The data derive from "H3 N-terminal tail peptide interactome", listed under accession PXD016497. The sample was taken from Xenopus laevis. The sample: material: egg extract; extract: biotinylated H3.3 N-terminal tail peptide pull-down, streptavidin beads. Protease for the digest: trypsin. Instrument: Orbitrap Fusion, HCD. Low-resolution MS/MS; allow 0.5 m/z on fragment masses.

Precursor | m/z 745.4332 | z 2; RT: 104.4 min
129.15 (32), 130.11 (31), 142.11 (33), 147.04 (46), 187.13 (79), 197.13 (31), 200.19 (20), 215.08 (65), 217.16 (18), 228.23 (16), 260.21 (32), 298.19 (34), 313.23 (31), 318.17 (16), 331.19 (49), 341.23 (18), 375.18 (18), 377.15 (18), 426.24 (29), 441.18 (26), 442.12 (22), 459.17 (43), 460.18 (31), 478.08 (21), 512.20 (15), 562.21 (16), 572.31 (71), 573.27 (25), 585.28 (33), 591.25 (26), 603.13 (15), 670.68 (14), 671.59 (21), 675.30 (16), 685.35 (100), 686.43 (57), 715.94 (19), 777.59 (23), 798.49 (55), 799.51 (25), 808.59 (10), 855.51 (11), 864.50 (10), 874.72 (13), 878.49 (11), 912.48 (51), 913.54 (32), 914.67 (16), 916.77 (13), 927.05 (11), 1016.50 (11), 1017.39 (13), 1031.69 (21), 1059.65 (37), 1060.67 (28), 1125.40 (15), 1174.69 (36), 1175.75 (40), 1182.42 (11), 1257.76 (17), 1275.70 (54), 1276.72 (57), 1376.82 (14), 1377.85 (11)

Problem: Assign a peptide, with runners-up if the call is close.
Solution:
  LTTDFNIILQALK (99%)

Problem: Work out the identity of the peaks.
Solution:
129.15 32 y1-H2O
130.11 31 ?
142.11 33 ?
147.04 46 y1
187.13 79 a2
197.13 31 b2-H2O
200.19 20 ?
215.08 65 b2
217.16 18 ?
228.23 16 ?
260.21 32 y2
298.19 34 b3-H2O
313.23 31 y3-H2O
318.17 16 ?
331.19 49 y3
341.23 18 ?
375.18 18 ?
377.15 18 ?
426.24 29 ?
441.18 26 y4-H2O
442.12 22 ?
459.17 43 y4
460.18 31 ?
478.08 21 ?
512.20 15 ?
562.21 16 ?
572.31 71 y5
573.27 25 y5 M+1
585.28 33 ?
591.25 26 ?
603.13 15 ?
670.68 14 ?
671.59 21 ?
675.30 16 b6-NH3
685.35 100 y6
686.43 57 y6 M+1
715.94 19 ?
777.59 23 ?
798.49 55 y7
799.51 25 y7 M+1
808.59 10 ?
855.51 11 ?
864.50 10 ?
874.72 13 ?
878.49 11 ?
912.48 51 y8
913.54 32 y8 M+1
914.67 16 ?
916.77 13 ?
927.05 11 ?
1016.50 11 ?
1017.39 13 ?
1031.69 21 ?
1059.65 37 y9
1060.67 28 y9 M+1
1125.40 15 ?
1174.69 36 y10
1175.75 40 ?
1182.42 11 ?
1257.76 17 y11-H2O
1275.70 54 y11
1276.72 57 ?
1376.82 14 y12
1377.85 11 y12 M+1

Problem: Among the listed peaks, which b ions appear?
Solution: b2.